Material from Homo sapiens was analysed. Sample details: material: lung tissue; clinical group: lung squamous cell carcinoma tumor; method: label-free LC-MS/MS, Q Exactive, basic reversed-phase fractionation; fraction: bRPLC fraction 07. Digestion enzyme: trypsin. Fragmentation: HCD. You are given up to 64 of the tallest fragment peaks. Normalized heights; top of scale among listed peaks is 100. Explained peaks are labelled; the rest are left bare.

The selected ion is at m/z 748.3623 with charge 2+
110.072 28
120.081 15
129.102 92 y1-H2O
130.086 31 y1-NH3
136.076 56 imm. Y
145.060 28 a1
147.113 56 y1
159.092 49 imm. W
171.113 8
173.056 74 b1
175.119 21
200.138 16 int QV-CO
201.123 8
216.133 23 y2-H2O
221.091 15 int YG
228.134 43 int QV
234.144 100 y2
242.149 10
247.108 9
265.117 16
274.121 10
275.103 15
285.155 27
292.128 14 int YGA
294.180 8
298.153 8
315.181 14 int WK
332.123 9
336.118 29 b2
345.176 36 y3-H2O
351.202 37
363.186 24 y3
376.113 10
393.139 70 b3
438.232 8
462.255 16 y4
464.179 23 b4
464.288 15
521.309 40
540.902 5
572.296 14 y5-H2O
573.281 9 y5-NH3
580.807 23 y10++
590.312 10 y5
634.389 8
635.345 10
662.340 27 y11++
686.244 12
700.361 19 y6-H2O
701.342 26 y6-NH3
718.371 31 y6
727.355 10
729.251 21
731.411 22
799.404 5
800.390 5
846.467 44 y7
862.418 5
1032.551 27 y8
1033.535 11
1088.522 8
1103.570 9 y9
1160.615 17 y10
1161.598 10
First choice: (carb)-EYGAWKQQVESK
Confidence: confident, 99%
Next best: none found
Elemental formula: C66H98N18O22
Bonds covered: 11 of 11
From protein: Galectin-10 (CLC, Q05315)
Position in protein: 68-79
Taxon: Homo sapiens
Precursor neutral mass: 1494.710 Da
Stretches of unproven order: none